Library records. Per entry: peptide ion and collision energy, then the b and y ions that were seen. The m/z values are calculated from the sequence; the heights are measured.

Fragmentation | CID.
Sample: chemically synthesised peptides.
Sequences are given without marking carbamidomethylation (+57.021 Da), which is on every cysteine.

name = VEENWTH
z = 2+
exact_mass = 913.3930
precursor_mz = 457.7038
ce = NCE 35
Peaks
[156.08,4] = y(1)
[229.12,48] = b(2)
[257.12,7] = y(2)
[343.65,2] = y(5)^2
[358.16,9] = b(3)
[408.17,4] = y(6)^2
[443.20,8] = y(3)
[472.20,3] = b(4)
[557.25,15] = y(4)
[658.28,3] = b(5)
[686.29,100] = y(5)
[759.33,1] = b(6)
[815.33,10] = y(6)

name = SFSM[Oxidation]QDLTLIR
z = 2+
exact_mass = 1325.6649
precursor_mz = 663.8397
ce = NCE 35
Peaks
[235.11,6] = b(2)
[288.20,12] = y(2)
[322.14,2] = b(3)
[401.29,21] = y(3)
[469.18,2] = b(4)
[502.33,31] = y(4)
[503.27,16] = y(8)^2
[546.79,100] = y(9)^2
[597.23,5] = b(5)
[615.42,12] = y(5)
[620.32,5] = y(10)^2
[712.26,5] = b(6)
[730.45,19] = y(6)
[825.34,9] = b(7)
[858.50,28] = y(7)
[926.39,6] = b(8)
[1005.54,7] = y(8)
[1039.48,5] = b(9)
[1092.57,23] = y(9)
[1152.56,11] = b(10)

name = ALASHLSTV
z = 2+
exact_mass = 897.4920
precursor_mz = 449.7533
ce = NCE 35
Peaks
[185.13,31] = b(2)
[219.13,24] = y(2)
[256.17,5] = b(3)
[306.17,4] = y(3)
[343.20,1] = b(4)
[357.69,6] = y(7)^2
[391.21,13] = b(8)^2
[414.23,7] = y(8)^2
[419.25,4] = y(4)
[480.26,6] = b(5)
[556.31,2] = y(5)
[593.34,11] = b(6)
[643.34,14] = y(6)
[680.37,38] = b(7)
[714.38,100] = y(7)
[781.42,41] = b(8)

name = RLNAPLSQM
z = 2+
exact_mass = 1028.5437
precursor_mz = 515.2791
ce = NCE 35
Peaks
[150.06,6] = y(1)
[270.19,6] = b(2)
[276.67,6] = b(5)^2
[278.12,21] = y(2)
[333.21,9] = b(6)^2
[365.15,32] = y(3)
[376.72,35] = b(7)^2
[384.24,21] = b(3)
[440.75,76] = b(8)^2
[455.27,100] = b(4)
[552.33,3] = b(5)
[575.29,71] = y(5)
[646.32,9] = y(6)
[665.41,82] = b(6)
[752.44,38] = b(7)
[880.50,79] = b(8)

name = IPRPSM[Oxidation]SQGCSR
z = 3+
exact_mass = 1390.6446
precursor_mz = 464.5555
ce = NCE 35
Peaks
[262.15,2] = y(2)
[304.13,3] = y(5)^2
[347.65,3] = y(6)^2
[349.69,8] = b(6)^2
[367.25,2] = b(3)
[393.20,8] = b(7)^2
[421.17,11] = y(7)^2
[422.18,5] = y(3)
[457.23,23] = b(8)^2
[479.20,31] = y(4)
[485.74,3] = b(9)^2
[513.21,5] = y(9)^2
[551.33,3] = b(5)
[565.76,2] = b(10)^2
[591.26,15] = y(10)^2
[607.26,8] = y(5)
[609.27,2] = b(11)^2
[639.79,100] = y(11)^2
[694.29,6] = y(6)
[698.37,5] = b(6)

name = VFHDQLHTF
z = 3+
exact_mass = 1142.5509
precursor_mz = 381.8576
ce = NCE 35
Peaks
[166.09,8] = y(1)
[247.14,2] = b(2)
[250.12,10] = b(4)^2
[259.14,1] = y(4)^2
[267.13,6] = y(2)
[314.15,3] = b(5)^2
[323.17,2] = y(5)^2
[370.69,23] = b(6)^2
[404.19,2] = y(3)
[439.22,9] = b(7)^2
[449.21,9] = y(7)^2
[489.74,11] = b(8)^2
[499.23,11] = b(4)
[517.28,3] = y(4)
[522.75,100] = y(8)^2
[627.29,1] = b(5)
[645.34,2] = y(5)
[760.36,2] = y(6)

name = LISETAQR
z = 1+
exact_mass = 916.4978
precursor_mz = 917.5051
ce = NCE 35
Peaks
[303.18,4] = y(2)
[374.21,8] = y(3)
[443.25,2] = b(4)
[475.26,100] = y(4)
[544.30,6] = b(5)
[604.30,10] = y(5)
[615.33,8] = b(6)
[691.34,12] = y(6)
[743.39,7] = b(7)
[804.42,6] = y(7)

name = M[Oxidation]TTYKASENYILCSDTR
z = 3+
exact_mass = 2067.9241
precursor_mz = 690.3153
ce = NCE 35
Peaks
[249.09,3] = b(2)
[276.17,13] = y(2)
[319.63,5] = y(5)^2
[321.15,3] = b(5)^2
[356.67,1] = b(6)^2
[376.17,10] = y(6)^2
[391.19,8] = y(3)
[400.19,3] = b(7)^2
[432.72,6] = y(7)^2
[464.71,2] = b(8)^2
[478.23,22] = y(4)
[513.20,7] = b(4)
[514.25,5] = y(8)^2
[521.73,7] = b(9)^2
[571.27,5] = y(9)^2
[603.26,75] = b(10)^2
[635.79,3] = y(10)^2
[638.26,78] = y(5)
[641.30,7] = b(5)
[659.80,78] = b(11)^2
[679.31,12] = y(11)^2
[712.33,3] = b(6)
[714.82,2] = y(12)^2
[716.34,26] = b(12)^2
[751.34,100] = y(6)
[778.87,3] = y(13)^2
[796.36,12] = b(13)^2
[799.37,3] = b(7)
[839.88,6] = b(14)^2
[860.40,5] = y(14)^2
[864.42,31] = y(7)
[897.39,9] = b(15)^2
[910.93,6] = y(15)^2
[928.41,7] = b(8)
[947.91,7] = b(16)^2
[961.45,9] = y(16)^2
[1027.49,3] = y(8)
[1042.45,4] = b(9)
[1141.53,1] = y(9)
[1205.51,12] = b(10)
[1318.60,6] = b(11)
[1431.68,2] = b(12)

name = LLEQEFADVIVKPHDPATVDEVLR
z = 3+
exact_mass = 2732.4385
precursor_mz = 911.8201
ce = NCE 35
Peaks
[356.22,3] = b(3)
[387.27,5] = y(3)
[484.28,4] = b(4)
[500.28,4] = y(9)^2
[516.31,16] = y(4)
[613.32,9] = b(5)
[626.32,10] = y(11)^2
[631.34,7] = y(5)
[674.85,25] = y(12)^2
[730.41,8] = y(6)
[738.89,52] = y(13)^2
[741.91,2] = b(13)^2
[760.39,7] = b(6)
[788.43,42] = y(14)^2
[810.44,5] = b(14)^2
[831.42,13] = b(7)
[844.97,46] = y(15)^2
[867.96,60] = b(15)^2
[894.50,40] = y(16)^2
[902.49,6] = y(8)
[946.45,7] = b(8)
[952.02,52] = y(17)^2
[987.54,61] = y(18)^2
[999.55,100] = y(9)
[1002.53,3] = b(18)^2
[1045.52,13] = b(9)
[1052.06,5] = b(19)^2
[1061.07,98] = y(19)^2
[1109.57,16] = b(20)^2
[1114.57,15] = y(10)
[1125.59,68] = y(20)^2
[1158.60,10] = b(10)
[1174.09,5] = b(21)^2
[1189.62,33] = y(21)^2
[1223.63,3] = b(22)^2
[1251.63,10] = y(11)
[1254.14,57] = y(22)^2
[1257.67,12] = b(11)
[1280.17,3] = b(23)^2
[1310.68,3] = y(23)^2
[1348.69,30] = y(12)
[1385.77,1] = b(12)
[1476.78,3] = y(13)
[1575.85,1] = y(14)
[1734.91,2] = b(15)